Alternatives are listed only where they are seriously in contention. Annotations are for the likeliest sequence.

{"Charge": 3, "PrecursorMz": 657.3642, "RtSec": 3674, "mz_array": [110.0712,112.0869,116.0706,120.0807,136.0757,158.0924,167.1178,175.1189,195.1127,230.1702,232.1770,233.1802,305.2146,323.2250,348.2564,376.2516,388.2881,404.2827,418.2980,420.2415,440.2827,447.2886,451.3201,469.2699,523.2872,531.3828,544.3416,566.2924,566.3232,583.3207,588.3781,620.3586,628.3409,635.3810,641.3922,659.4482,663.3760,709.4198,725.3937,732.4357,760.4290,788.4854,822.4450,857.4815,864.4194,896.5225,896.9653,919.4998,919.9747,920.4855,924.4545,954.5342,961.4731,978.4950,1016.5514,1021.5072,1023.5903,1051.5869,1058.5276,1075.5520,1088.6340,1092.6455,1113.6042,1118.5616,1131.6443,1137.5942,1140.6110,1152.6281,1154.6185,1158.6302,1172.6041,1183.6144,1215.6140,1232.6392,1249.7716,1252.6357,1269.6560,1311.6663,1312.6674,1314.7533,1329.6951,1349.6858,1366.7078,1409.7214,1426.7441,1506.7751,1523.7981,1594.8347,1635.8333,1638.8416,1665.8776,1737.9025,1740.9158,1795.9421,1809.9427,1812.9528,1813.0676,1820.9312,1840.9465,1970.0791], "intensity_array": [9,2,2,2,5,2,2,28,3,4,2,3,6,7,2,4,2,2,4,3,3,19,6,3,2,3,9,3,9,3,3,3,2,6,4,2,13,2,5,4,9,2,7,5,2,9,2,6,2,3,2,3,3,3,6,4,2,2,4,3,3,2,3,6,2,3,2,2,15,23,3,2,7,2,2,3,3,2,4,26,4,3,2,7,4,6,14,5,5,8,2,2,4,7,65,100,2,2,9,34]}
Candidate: no reliable match
Observed mass: 1969.071 Da

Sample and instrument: The biological material was derived from Rattus norvegicus. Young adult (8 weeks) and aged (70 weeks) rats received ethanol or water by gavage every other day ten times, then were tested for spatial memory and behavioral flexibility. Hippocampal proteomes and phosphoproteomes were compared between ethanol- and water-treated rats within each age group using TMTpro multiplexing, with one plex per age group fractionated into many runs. Sample conditions: material: hippocampus; time: aged (70 weeks old at start); tmt mix: ethanol gavage and water gavage rats; fraction: 22. The digestion used trypsin. These spectra were measured on Q Exactive HF.